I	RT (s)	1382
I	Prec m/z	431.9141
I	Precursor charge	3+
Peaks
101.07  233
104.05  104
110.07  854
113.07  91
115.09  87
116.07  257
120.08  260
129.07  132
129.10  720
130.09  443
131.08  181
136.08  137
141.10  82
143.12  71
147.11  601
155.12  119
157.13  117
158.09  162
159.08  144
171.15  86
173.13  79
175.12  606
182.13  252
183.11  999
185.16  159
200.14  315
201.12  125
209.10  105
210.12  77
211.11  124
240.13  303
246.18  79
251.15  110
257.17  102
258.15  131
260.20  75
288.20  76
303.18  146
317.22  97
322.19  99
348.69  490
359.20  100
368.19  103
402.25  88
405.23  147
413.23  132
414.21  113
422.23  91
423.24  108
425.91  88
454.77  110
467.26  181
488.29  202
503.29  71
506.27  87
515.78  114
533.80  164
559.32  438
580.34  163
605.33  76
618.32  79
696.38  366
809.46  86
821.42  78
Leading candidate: QVGTVIHAGANVK
Confidence: 0.99
Modified residues: none | Elemental formula: C56H96N18O17 | Theoretical neutral mass: 1292.7201 Da | Intensity explained: 69% | Species: Myxococcus xanthus | Neutral mass: 1292.720 Da | Residues the ladder does not order: Q1-V2, G3-T4, G9-N11
Ions assigned: 101.07 is a1, 110.07 is imm H, 129.07 is int AG, 129.10 is y1-H2O, 130.09 is y1-NH3, 131.08 is int GT-CO, 147.11 is y1, 159.08 is int GT, 173.13 is int TV-CO, 183.11 is int TV-H2O, 200.14 is a2, 201.12 is int TV, 209.10 is int HA, 210.12 is b2-H2O, 211.11 is b2-NH3, 240.13 is int VGT-H2O, 246.18 is y2, 251.15 is int IH, 258.15 is int VGT, 322.19 is int IHA, 348.69 is y7 2+, 359.20 is b7-H2O 2+, 368.19 is b4-H2O, 405.23 is y8 2+, 423.24 is b9-H2O 2+, 425.91 is precursor-H2O 3+, 454.77 is y9 2+, 467.26 is b5-H2O, 488.29 is y5, 515.78 is b11-H2O 2+, 533.80 is y11 2+, 559.32 is y6, 580.34 is b6-H2O, 696.38 is y7, 809.46 is y8

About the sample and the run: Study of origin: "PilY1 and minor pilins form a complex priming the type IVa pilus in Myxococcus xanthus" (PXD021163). Organism: Myxococcus xanthus DK 1622. Conditions of this sample: strain: DK1622 derivative. The enzyme used for digestion was trypsin. Data acquired on Q Exactive.